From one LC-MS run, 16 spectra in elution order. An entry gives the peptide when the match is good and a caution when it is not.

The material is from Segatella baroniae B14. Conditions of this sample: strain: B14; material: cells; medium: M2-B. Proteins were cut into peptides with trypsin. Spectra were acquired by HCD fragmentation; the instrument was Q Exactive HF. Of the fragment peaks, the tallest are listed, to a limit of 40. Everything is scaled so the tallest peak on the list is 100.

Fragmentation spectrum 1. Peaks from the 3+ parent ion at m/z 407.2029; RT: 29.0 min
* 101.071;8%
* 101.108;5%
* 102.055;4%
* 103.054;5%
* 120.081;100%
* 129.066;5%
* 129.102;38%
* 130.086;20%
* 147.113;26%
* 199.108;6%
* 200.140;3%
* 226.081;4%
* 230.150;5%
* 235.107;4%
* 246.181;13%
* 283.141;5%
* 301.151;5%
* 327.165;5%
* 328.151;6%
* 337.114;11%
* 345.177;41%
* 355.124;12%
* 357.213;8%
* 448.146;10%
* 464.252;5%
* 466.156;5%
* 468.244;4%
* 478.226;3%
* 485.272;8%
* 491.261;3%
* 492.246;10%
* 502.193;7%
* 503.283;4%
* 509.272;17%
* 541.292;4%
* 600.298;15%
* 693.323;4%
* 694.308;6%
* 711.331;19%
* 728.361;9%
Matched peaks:
147.113 y(1) +K
246.181 y(2) +V
503.283 y(4) +EQ
600.298 y(5) +N(-17.03)
728.361 y(6) +Q
230.150 b(2) +KT
345.177 b(3) +D
492.246 b(4) +F
129.102 y(1)-H2O
130.086 y(1)-NH3
357.213 y(3)-NH3
485.272 y(4)-H2O
711.331 y(6)-NH3
327.165 b(3)-H2O
328.151 b(3)-NH3
101.108 a(1)
464.252 a(4)
226.081 internal-QN(-17.03)
337.114 internal-QN(-17.03)E-H2O
355.124 internal-QN(-17.03)E
502.193 internal-FQN(-17.03)E
101.071 Q immonium
102.055 E immonium
120.081 F immonium
ID: KTDFQN(-17.03)EQVK
Match probability: 0.65
Other candidates: KTDFQ(-17.03)NEQVK, 0.05
Neutral mass: 1218.587 Da

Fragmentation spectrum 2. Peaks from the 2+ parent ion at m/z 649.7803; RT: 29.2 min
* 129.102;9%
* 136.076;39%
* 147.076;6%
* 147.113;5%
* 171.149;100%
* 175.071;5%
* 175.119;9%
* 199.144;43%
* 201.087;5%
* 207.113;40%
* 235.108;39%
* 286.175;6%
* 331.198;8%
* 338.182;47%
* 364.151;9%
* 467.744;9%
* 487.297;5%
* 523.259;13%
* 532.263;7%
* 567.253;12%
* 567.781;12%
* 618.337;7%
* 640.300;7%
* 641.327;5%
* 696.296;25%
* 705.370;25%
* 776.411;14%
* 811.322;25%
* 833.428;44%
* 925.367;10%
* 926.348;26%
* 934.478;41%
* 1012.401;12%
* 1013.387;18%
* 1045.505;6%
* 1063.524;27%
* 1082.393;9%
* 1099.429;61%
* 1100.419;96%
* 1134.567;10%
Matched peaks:
175.119 y(1) +R
338.182 y(2) +Y
567.253 y(4) +ND
696.296 y(5) +E
811.322 y(6) +D
926.348 y(7) +N(+0.98)
1013.387 y(8) +S
1100.419 y(9) +S
199.144 b(2) +VV
286.175 b(3) +S
171.149 a(2)
147.076 internal-SS-CO
175.071 internal-SS
136.076 Y immonium
ID: VVSSN(+0.98)DENDYR
Match probability: 0.98
Mods: deamidation on N5
Calculated monoisotopic mass: 1297.5422 Da
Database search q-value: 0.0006
Species: Segatella baroniae
Neutral mass: 1297.546 Da

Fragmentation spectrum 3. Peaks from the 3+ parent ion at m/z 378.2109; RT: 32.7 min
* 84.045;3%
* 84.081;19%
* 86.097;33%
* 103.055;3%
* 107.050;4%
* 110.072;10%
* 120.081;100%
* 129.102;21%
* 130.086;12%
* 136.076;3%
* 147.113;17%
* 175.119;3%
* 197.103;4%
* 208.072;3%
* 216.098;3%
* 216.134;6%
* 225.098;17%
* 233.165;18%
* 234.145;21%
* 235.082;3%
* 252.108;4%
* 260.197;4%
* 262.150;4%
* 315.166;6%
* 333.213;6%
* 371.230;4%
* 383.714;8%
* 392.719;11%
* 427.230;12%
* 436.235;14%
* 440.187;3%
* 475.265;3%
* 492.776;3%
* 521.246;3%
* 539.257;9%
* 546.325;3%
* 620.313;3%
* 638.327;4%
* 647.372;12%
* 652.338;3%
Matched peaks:
147.113 y(1) +K
234.145 y(2) +S
333.213 y(3) +V
546.325 y(5) +NV
647.372 y(6) +T
392.719 y(7)^2+ +H
262.150 y(7)^3+
436.235 y(8)^2+ +S
492.776 y(9)^2+ +I
129.102 y(1)-H2O
130.086 y(1)-NH3
216.134 y(2)-H2O
383.714 y(7)-H2O^2+
427.230 y(8)-H2O^2+
233.165 a(2)
197.103 internal-SH-CO
216.098 internal-TN
225.098 internal-SH
315.166 internal-TNV
440.187 internal-SHTN
84.081 K-NH3 immonium
86.097 L/I immonium
110.072 H immonium
120.081 F immonium
ID: FISHTNVVSK selected as M+1
Match probability: 0.99
Mods: none
Calculated monoisotopic mass: 1130.6084 Da
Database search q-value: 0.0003
Species: Segatella baroniae
Neutral mass: 1131.611 Da (M+1 peak)

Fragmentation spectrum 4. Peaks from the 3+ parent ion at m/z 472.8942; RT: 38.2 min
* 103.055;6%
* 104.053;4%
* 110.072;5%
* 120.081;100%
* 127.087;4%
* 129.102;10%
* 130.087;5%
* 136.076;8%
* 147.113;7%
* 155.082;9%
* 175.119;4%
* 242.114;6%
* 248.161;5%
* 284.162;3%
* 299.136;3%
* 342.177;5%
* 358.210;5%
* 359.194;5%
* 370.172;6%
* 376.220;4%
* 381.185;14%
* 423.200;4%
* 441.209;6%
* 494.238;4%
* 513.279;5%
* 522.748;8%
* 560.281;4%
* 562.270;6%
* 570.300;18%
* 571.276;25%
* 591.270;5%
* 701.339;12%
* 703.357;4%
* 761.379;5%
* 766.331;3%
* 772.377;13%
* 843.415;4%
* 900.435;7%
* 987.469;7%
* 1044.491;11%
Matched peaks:
147.113 y(1) +K
248.161 y(2) +T
376.220 y(3) +Q
513.279 y(4) +H
570.300 y(5) +G
701.339 y(6) +M
772.377 y(7) +A
843.415 y(8) +A
900.435 y(9) +G
987.469 y(10) +S
494.238 y(10)^2+
1044.491 y(11) +G
522.748 y(11)^2+
571.276 y(12)^2+ +P
381.185 y(12)^3+
129.102 y(1)-H2O
130.087 y(1)-NH3
358.210 y(3)-H2O
359.194 y(3)-NH3
562.270 y(12)-H2O^2+
127.087 internal-PG-CO
155.082 internal-PG
242.114 internal-PGS
299.136 internal-PGSG
370.172 internal-PGSGA
441.209 internal-PGSGAA
104.053 M immonium
110.072 H immonium
120.081 F immonium
ID: AGFPGSGAAMGHQTK
Match probability: 0.99
Mods: none
Calculated monoisotopic mass: 1415.6616 Da
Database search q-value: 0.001
Species: Segatella baroniae
Neutral mass: 1415.661 Da

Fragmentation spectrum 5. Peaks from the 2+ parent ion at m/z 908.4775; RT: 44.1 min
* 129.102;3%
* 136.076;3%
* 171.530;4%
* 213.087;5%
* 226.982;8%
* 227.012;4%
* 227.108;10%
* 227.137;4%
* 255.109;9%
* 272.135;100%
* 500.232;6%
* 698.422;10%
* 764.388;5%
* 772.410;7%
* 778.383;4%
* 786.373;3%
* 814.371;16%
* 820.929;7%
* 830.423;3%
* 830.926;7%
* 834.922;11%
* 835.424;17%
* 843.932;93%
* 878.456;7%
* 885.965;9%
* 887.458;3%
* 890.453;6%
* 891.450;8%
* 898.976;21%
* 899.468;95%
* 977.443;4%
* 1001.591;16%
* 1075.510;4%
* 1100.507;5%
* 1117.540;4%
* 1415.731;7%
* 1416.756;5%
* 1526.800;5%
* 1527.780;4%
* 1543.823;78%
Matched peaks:
698.422 y(6)
1001.591 y(8) +FR
1543.823 y(13)
772.410 y(13)^2+
272.135 b(2) +RD
814.371 b(7)
1117.540 b(9) +FR
778.383 b(13)^2+
834.922 b(14)^2+ +I
129.102 y(1)-H2O
1526.800 y(13)-NH3
820.929 y(14)-H2O^2+
255.109 b(2)-NH3
1100.507 b(9)-NH3
786.373 a(7)
898.976 precursor-H2O^2+
899.468 precursor-NH3^2+
213.087 internal-DP
835.424 b(14)^2+ iso1
ID: RDPQTSEFRPNQVIK selected as M+1
Match probability: 0.80
Neutral mass: 1814.940 Da (M+1 peak)

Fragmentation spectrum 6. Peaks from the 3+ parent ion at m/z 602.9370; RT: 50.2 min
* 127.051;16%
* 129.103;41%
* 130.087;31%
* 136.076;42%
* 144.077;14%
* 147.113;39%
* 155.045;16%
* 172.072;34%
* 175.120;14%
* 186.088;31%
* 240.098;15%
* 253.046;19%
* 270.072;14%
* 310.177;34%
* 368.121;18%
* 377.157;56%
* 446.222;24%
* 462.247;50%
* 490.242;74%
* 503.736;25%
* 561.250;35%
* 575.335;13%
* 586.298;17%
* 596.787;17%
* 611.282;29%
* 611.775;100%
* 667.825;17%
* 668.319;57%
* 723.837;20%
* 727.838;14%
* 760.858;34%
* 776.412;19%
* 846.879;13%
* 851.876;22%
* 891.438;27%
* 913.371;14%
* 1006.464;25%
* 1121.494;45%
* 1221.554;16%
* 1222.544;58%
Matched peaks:
147.113 y(1) +K
310.177 y(2) +Y
776.412 y(5) +RYF
891.438 y(6) +D
446.222 y(6)^2+
1006.464 y(7) +D
503.736 y(7)^2+
1121.494 y(8) +N(+0.98)
561.250 y(8)^2+
1222.544 y(9) +T
611.775 y(9)^2+
668.319 y(10)^2+ +I
760.858 y(12)^2+ +GQ
846.879 y(14)^2+ +GD
172.072 b(2) +NG
129.103 y(1)-H2O
130.087 y(1)-NH3
723.837 y(11)-NH3^2+
155.045 b(2)-NH3
270.072 b(3)-NH3
144.077 a(2)
186.088 internal-GQ
136.076 Y immonium
ID: NGDGQITN(+0.98)DDRYFYK
Match probability: 0.99
Mods: deamidation on N8
Calculated monoisotopic mass: 1805.7857 Da
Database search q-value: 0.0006
Species: Segatella baroniae
Neutral mass: 1805.789 Da

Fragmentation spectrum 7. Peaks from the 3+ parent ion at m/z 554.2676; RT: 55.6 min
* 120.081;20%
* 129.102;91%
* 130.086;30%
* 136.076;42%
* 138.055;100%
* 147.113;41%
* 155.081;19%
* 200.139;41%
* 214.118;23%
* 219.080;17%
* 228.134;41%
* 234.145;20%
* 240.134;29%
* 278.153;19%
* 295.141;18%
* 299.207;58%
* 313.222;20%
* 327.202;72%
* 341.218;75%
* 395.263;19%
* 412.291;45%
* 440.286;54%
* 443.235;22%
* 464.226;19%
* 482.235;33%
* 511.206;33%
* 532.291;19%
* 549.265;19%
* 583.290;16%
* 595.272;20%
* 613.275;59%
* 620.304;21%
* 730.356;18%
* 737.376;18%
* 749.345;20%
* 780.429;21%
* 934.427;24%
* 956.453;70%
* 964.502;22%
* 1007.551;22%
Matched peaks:
147.113 y(1) +K
278.153 y(2) +M
583.290 y(5) +AAY
730.356 y(6) +F
956.453 y(8) +PE
219.080 b(2) +AM(+15.99)
129.102 y(1)-H2O
130.086 y(1)-NH3
155.081 b(2)-CH4SO
120.081 F immonium
136.076 Y immonium
ID: AM(+15.99)NIEKPEFAAYMK selected as M+2
Match probability: 0.75
Other candidates: AM(+15.99)N(+0.98)IEKPEFAAYMK selected as M+1, 0.15
Species: Segatella baroniae
Neutral mass: 1659.781 Da (M+2 peak)
Looks chimeric with: HSVSAMLGQEAWESK, charge 3, m/z 553.93; its peaks: y(2) 234.145, b(5) 482.235, y(4) 549.265, b(6) 613.275, y(5) 620.304, y(6) 749.345, y(8) 934.427

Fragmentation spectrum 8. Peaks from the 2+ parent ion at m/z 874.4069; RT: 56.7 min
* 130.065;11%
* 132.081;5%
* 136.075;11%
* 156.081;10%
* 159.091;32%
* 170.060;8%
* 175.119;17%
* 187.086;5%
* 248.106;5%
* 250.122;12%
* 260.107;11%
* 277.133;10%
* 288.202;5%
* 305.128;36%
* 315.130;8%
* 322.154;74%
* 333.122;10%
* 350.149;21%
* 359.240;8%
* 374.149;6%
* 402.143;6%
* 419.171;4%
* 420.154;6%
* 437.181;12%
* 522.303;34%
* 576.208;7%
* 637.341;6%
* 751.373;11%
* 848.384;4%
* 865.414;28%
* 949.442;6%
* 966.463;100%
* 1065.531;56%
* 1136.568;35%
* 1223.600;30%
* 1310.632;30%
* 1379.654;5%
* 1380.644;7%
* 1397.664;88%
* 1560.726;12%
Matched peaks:
175.119 y(1) +R
288.202 y(2) +I
359.240 y(3) +A
522.303 y(4) +Y
751.373 y(6) +ND
865.414 y(7) +N
966.463 y(8) +T
1065.531 y(9) +V
1136.568 y(10) +A
1223.600 y(11) +S
1310.632 y(12) +S
1397.664 y(13) +S
1560.726 y(14) +Y
350.149 b(2) +WY
437.181 b(3) +S
848.384 y(7)-NH3
949.442 y(8)-NH3
1379.654 y(13)-H2O
1380.644 y(13)-NH3
419.171 b(3)-H2O
322.154 a(2)
136.075 Y immonium
159.091 W immonium
ID: WYSSSAVTNNDYAIR selected as M+1
Match probability: 0.99
Mods: none
Calculated monoisotopic mass: 1745.8009 Da
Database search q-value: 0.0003
Species: Segatella baroniae
Neutral mass: 1746.799 Da (M+1 peak)

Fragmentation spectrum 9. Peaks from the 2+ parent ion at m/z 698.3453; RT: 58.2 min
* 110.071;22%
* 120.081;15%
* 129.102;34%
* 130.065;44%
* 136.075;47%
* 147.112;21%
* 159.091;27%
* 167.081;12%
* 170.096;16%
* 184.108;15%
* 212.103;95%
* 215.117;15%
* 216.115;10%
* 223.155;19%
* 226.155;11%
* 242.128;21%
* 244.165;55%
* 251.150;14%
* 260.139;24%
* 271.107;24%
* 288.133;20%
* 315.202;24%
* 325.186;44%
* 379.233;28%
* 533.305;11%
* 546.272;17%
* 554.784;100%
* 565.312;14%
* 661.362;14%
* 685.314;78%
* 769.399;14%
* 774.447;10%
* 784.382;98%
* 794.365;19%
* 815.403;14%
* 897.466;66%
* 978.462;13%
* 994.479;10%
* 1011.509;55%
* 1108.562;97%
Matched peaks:
147.112 y(1) +K
244.165 y(2) +P
315.202 y(3) +A
685.314 y(7)
784.382 y(8) +V
897.466 y(9) +L
1011.509 y(10) +N
1108.562 y(11) +P
554.784 y(11)^2+
288.133 b(2) +WT
129.102 y(1)-H2O
226.155 y(2)-H2O
994.479 y(10)-NH3
546.272 y(11)-NH3^2+
260.139 a(2)
184.108 internal-PN-CO
212.103 internal-PN
325.186 internal-PNL
159.091 W immonium
ID: WTPNLVN(-17.03)GTDAPK
Match probability: 0.70
Neutral mass: 1394.676 Da

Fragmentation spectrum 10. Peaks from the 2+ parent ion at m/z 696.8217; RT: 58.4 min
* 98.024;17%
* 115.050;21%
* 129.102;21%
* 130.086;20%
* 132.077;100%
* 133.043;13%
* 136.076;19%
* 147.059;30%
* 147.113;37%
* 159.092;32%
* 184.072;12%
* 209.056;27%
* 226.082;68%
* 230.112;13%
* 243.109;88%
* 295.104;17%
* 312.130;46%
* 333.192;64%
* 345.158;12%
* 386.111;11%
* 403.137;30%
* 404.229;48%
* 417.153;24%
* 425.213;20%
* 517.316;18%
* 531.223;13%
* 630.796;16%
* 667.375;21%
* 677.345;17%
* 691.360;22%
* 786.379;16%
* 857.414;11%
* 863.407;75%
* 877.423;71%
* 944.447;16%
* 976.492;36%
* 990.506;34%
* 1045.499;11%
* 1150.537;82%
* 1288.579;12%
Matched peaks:
147.113 y(1) +K
333.192 y(2) +W
404.229 y(3) +A
517.316 y(4) +L
691.360 y(5) +C(+71.04)
877.423 y(7) +GE
990.506 y(8) +L
1150.537 y(9) +C(+57.02)
243.109 b(2) +NQ
403.137 b(3) +C(+57.02)
129.102 y(1)-H2O
130.086 y(1)-NH3
630.796 y(10)-H2O^2+
226.082 b(2)-NH3
386.111 b(3)-NH3
133.043 C(cam) immonium
159.092 W immonium
ID: NQC(+57.02)LGEC(+71.04)LAWK
Match probability: 0.90
Mods: carbamidomethylation on C3 and propionamide on C7
Calculated monoisotopic mass: 1391.6326 Da
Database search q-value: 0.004
Species: Segatella baroniae
Neutral mass: 1391.629 Da

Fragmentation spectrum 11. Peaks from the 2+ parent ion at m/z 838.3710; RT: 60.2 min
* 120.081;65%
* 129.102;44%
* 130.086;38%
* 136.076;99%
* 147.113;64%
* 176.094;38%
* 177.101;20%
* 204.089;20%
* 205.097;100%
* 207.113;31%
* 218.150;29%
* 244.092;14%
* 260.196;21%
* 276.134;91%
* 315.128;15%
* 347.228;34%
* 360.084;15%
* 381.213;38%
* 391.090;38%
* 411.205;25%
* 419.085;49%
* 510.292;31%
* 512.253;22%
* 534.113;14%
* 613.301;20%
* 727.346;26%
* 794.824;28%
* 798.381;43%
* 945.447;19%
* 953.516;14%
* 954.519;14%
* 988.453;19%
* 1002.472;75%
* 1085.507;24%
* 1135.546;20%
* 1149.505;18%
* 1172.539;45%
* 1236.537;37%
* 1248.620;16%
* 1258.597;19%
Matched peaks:
147.113 y(1) +K
218.150 y(2) +A
381.213 y(3) +Y
512.253 y(4) +M
613.301 y(5) +T
727.346 y(6) +N
798.381 y(7) +A
945.447 y(8) +F
1002.472 y(9) +G
1149.505 y(10) +M(+15.99)
1236.537 y(11) +S
205.097 b(2) +FG
276.134 b(3) +A
129.102 y(1)-H2O
130.086 y(1)-NH3
1085.507 y(10)-CH4SO
1172.539 y(11)-CH4SO
177.101 a(2)
120.081 F immonium
136.076 Y immonium
ID: FGAYSM(+15.99)GFANTMYAK selected as M+1
Match probability: 0.99
Mods: oxidation on M6
Calculated monoisotopic mass: 1673.7218 Da
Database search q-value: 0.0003
Species: Segatella baroniae
Neutral mass: 1674.727 Da (M+1 peak)

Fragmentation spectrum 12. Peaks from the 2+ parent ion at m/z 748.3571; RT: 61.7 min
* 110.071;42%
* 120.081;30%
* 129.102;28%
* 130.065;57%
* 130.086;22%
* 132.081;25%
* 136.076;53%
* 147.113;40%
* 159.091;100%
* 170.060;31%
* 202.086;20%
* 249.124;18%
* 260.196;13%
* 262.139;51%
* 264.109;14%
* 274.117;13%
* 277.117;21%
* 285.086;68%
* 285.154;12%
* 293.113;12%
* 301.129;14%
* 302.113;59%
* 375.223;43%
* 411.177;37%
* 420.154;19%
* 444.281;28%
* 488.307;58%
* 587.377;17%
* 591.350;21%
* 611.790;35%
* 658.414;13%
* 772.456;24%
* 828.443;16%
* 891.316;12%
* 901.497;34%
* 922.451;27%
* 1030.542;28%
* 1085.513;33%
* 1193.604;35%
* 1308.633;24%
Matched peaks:
147.113 y(1) +K
262.139 y(2) +D
375.223 y(3) +I
488.307 y(4) +I
587.377 y(5) +V
658.414 y(6) +A
772.456 y(7) +N
901.497 y(8) +E
1030.542 y(9) +E
1193.604 y(10) +Y
1308.633 y(11) +D
302.113 b(2) +WD
129.102 y(1)-H2O
130.086 y(1)-NH3
891.316 b(7)-NH3
274.117 a(2)
285.154 internal-NAV
293.113 internal-YE
136.076 Y immonium
159.091 W immonium
ID: WDYEENAVIIDK selected as M+1
Match probability: 0.99
Mods: none
Calculated monoisotopic mass: 1493.7038 Da
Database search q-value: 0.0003
Species: Segatella baroniae
Neutral mass: 1494.700 Da (M+1 peak)

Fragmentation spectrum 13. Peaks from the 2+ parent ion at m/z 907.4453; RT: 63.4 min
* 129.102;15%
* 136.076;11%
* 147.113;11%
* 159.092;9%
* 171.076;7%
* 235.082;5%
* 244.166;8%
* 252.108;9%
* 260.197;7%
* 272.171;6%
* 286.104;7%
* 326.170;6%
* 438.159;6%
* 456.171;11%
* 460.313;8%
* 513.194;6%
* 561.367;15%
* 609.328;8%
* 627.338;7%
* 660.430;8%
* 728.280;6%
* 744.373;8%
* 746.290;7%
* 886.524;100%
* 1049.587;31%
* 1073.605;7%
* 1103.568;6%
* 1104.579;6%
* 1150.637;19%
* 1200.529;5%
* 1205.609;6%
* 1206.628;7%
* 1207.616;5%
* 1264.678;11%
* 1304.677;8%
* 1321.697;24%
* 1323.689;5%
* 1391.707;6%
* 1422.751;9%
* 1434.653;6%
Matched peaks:
147.113 y(1) +K
260.197 y(2) +I
460.313 y(4) +SL
561.367 y(5) +T
660.430 y(6) +V
886.524 y(8) +PE
1049.587 y(9) +Y
1150.637 y(10) +T
1264.678 y(11) +N
1321.697 y(12) +G
1422.751 y(13) +T
129.102 y(1)-H2O
1304.677 y(12)-NH3
286.104 b(3)-H2O
746.290 b(8)-H2O
326.170 internal-PEV
627.338 internal-PEVTSL
136.076 Y immonium
ID: ESSSTGNTYPEVTSLIK selected as M+1
Match probability: 0.99
Mods: none
Calculated monoisotopic mass: 1811.8789 Da
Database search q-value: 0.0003
Species: Segatella baroniae
Neutral mass: 1812.876 Da (M+1 peak)

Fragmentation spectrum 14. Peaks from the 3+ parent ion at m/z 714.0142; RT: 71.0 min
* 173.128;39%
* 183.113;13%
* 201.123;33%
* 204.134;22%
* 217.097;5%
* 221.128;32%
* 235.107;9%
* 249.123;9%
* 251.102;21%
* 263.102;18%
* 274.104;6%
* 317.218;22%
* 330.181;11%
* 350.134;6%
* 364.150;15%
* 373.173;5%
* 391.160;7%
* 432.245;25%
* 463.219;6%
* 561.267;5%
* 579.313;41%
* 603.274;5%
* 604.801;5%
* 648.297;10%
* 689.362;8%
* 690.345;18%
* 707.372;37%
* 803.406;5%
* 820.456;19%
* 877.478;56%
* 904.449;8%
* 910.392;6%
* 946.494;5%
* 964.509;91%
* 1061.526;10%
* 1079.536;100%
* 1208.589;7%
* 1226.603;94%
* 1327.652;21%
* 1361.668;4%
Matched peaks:
803.406 y(7)
904.449 y(8) +T
1361.668 y(12)
201.123 y(2)-NH3
251.102 a(2)
ID: DYSDALIENTLTYDGHIAK selected as M+1
Match probability: 0.60
Neutral mass: 2139.021 Da (M+1 peak)

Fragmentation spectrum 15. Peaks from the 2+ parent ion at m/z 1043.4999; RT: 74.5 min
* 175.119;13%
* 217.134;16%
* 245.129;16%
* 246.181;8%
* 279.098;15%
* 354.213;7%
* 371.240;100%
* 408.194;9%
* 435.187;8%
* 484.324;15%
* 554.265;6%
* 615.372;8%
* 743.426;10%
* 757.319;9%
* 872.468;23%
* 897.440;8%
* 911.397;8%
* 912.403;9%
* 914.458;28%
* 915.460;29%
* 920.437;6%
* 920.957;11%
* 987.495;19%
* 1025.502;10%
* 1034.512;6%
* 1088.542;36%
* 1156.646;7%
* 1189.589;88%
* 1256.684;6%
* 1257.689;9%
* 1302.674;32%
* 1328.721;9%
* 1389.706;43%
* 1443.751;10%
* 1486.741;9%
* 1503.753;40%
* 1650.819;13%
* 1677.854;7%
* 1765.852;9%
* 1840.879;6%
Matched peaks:
175.119 y(1) +R
371.240 y(3) +PV
484.324 y(4) +I
615.372 y(5) +M
743.426 y(6) +Q
872.468 y(7) +E
987.495 y(8) +D
1088.542 y(9) +T
1189.589 y(10) +T
1302.674 y(11) +L
1389.706 y(12) +S
1503.753 y(13) +N
1650.819 y(14) +F
1765.852 y(15) +D
435.187 b(4)
354.213 y(3)-NH3
279.098 internal-YD
ID: GVYDFNSLTTDEQMIPVR selected as M+1
Match probability: 0.99
Mods: none
Calculated monoisotopic mass: 2083.9885 Da
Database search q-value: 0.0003
Species: Segatella baroniae
Neutral mass: 2084.985 Da (M+1 peak)

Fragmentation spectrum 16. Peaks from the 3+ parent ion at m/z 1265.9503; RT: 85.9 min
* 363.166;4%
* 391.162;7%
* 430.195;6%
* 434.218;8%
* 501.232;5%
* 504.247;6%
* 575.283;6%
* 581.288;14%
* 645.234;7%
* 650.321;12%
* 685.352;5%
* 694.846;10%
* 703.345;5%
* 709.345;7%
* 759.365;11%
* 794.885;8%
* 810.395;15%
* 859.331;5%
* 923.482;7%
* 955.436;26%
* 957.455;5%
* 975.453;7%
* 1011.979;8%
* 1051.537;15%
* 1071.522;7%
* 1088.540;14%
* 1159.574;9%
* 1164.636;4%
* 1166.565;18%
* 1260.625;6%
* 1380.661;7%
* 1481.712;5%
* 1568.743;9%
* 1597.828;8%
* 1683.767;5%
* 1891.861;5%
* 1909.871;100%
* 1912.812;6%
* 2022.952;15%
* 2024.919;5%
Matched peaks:
434.218 y(3) +MQR
581.288 y(4) +F
709.345 y(5) +Q
810.395 y(6) +T
923.482 y(7) +L
1051.537 y(8) +Q
1166.565 y(9) +D
1380.661 y(11) +DV
1481.712 y(12) +T
1568.743 y(13) +S
1683.767 y(14) +D
1909.871 y(16) +PE
955.436 y(16)^2+
2022.952 y(17) +I
1011.979 y(17)^2+
391.162 b(4)
504.247 b(5) +L
575.283 b(6) +A
703.345 b(7) +Q
975.453 b(10) +NSA
1088.540 b(11) +I
1159.574 b(12) +A
1260.625 b(13) +T
1891.861 y(16)-H2O
1071.522 b(11)-NH3
363.166 a(4)
645.234 internal-PEDSTD
ID: DAGFLAQNSAIATGAEAAIIPEDSTDVDQLTQFMQR selected as M+1
Match probability: 0.99
Mods: none
Calculated monoisotopic mass: 3793.8105 Da
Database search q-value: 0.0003
Species: Segatella baroniae
Neutral mass: 3794.829 Da (M+1 peak)